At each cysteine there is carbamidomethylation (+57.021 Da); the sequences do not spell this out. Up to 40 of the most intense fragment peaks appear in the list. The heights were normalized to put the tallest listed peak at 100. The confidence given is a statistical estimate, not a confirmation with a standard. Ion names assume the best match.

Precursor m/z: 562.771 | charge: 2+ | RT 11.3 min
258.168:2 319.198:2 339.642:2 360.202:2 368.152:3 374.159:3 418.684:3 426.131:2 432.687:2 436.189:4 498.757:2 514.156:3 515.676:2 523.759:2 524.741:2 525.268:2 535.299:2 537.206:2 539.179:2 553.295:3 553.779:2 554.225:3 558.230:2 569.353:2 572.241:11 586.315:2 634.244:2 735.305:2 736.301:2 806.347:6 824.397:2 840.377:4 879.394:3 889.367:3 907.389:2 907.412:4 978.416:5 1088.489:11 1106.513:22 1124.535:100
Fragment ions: y3 at 319.20, y5 at 553.30, y8 at 840.38, b5 at 572.24, b6 at 735.31, b6^2 at 368.15, b7 at 806.35, b8 at 907.39, b9 at 978.42, b5-H2O at 554.23, b8-H2O at 889.37, a8 at 879.39, precursor at 1124.54
Proposed peptide: QRGDDYATAK (0.99)
Mods: none
Molecular formula: C46H73N15O18
Intensity explained: 64%
Backbone bonds with an ion: 6 of 9
Protein's organism: Caulobacter vibrioides

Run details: The sample analysed here came from Caulobacter vibrioides NA1000. Proteins were cut into peptides with trypsin. Instrument = timsTOF Pro.